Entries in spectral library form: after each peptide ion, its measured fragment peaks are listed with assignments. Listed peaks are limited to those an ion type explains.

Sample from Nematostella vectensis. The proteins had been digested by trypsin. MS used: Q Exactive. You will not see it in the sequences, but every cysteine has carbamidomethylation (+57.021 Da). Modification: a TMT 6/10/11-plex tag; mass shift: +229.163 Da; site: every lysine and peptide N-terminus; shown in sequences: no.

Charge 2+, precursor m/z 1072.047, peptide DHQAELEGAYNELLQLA
  1109.541 <1.00> "b8"
  1180.577 <0.73> "b9"
  810.393 <0.67> "b5"
  1052.517 <0.55> "b7"
  923.477 <0.45> "b6"
  793.866 <0.45> "b12²⁺"
  244.092 <0.30> "int(NE)"
  136.076 <0.30> "imm. Y"
  1152.580 <0.27> "a9"
  242.149 <0.23> "int(LQ)"
  610.313 <0.23> "b3"
  230.170 <0.21> "intact tag"
  357.176 <0.20> "int(NEL)"
  313.186 <0.17> "y3-H2O"
  482.254 <0.16> "b2"
  407.155 <0.15> "int(YNE)"
  1569.704 <0.15> "b12-NH3"
  226.081 <0.14> "int(NE-H2O)"
  101.071 <0.13> "imm. Q"
  681.348 <0.12> "b4"
  729.342 <0.12> "b11²⁺"
  345.196 <0.12> "b1"
  278.112 <0.10> "int(YN)"
  339.166 <0.10> "int(NEL-H2O)"
  720.335 <0.09> "b11-H2O²⁺"
  1343.635 <0.08> "b10"
  1315.644 <0.08> "a10"
  110.071 <0.07> "imm. H"
  355.234 <0.07> "int(LLQ)"
  672.321 <0.07> "b10²⁺"
  292.126 <0.06> "int(GAY)"
  214.155 <0.06> "int(LQ-CO)"
  371.192 <0.05> "int(LEGA)"
  784.863 <0.05> "b12-H2O²⁺"
P(correct): 99%

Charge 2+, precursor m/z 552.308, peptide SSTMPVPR
  636.321 <1.00> "b4"
  255.145 <0.76> "y2-NH3"
  175.119 <0.43> "y1"
  832.442 <0.38> "b6"
  230.170 <0.37> "intact tag"
  505.281 <0.31> "b3"
  272.171 <0.28> "y2"
  804.446 <0.23> "a6"
  158.092 <0.17> "y1-NH3"
  468.292 <0.17> "y4"
  733.373 <0.15> "b5"
  787.410 <0.14> "y7"
  112.087 <0.13> "imm. R-NH3"
  104.053 <0.13> "imm. M"
  608.326 <0.13> "a4"
  618.310 <0.12> "b4-H2O"
  543.301 <0.12> "prec-H2O²⁺"
  317.201 <0.11> "b1"
  169.133 <0.08> "int(PV-CO)"
  289.206 <0.08> "a1"
  700.379 <0.07> "y6"
  599.333 <0.07> "y5"
  404.234 <0.07> "b2"
  487.271 <0.05> "b3-H2O"
  451.266 <0.05> "y4-NH3"
  197.128 <0.04> "int(PV)"
  477.286 <0.04> "a3"
  157.108 <0.03> "y1-H2O"
  376.238 <0.03> "a2"
  254.160 <0.02> "y2-H2O"
  328.168 <0.02> "int(MPV)"
  715.362 <0.02> "b5-H2O"
P(correct): 99%

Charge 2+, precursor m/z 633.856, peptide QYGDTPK
  230.169 <1.00> "intact tag"
  693.338 <0.71> "b4"
  473.327 <0.67> "y2"
  358.227 <0.54> "b1"
  574.374 <0.53> "y3"
  376.274 <0.34> "y1"
  909.486 <0.33> "y6"
  330.233 <0.23> "a1"
  794.384 <0.23> "b5"
  746.422 <0.17> "y5"
  521.291 <0.11> "b2"
  493.296 <0.07> "a2"
  578.314 <0.07> "b3"
  556.366 <0.06> "y3-H2O"
  766.390 <0.04> "a5"
  689.401 <0.04> "y4"
  676.313 <0.03> "b4-NH3"
  136.075 <0.03> "imm. Y"
  101.071 <0.02> "imm. Q"
  728.412 <0.02> "y5-H2O"
  776.375 <0.02> "b5-H2O"
P(correct): 99%